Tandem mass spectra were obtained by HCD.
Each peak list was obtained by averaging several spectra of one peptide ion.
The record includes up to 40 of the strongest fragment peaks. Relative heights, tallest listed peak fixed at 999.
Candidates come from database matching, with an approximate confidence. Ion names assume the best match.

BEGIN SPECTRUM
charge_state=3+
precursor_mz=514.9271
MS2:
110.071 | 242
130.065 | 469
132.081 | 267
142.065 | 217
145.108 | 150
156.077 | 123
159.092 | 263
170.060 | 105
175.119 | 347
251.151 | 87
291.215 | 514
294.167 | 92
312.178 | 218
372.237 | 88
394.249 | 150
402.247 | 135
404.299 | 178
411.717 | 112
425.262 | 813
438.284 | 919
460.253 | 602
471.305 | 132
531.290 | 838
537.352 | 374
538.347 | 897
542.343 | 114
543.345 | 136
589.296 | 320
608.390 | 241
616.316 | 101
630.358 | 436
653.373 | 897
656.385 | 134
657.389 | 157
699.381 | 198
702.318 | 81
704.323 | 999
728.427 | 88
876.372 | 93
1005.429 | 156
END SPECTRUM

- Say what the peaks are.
  m/z 175.12: y1
m/z 312.18: y2
m/z 425.26: y3
m/z 538.35: y4
m/z 653.37: y5
m/z 460.25: b3
m/z 589.30: b4
m/z 704.32: b5
m/z 1005.43: b7
m/z 294.17: y2-H2O
m/z 411.72: y6-NH3++
m/z 251.15: internal IH
m/z 110.07: imm H
m/z 159.09: imm W
m/z 145.11: tag ion

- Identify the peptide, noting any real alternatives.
    (+144.10)-ISDEDWDIIHR: almost certain

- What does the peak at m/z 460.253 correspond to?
  The m/z 460.253 peak is b3, meaning the first 3 residues (ISD), charge 1+.

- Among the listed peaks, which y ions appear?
  y1, y2, y3, y4 and y5.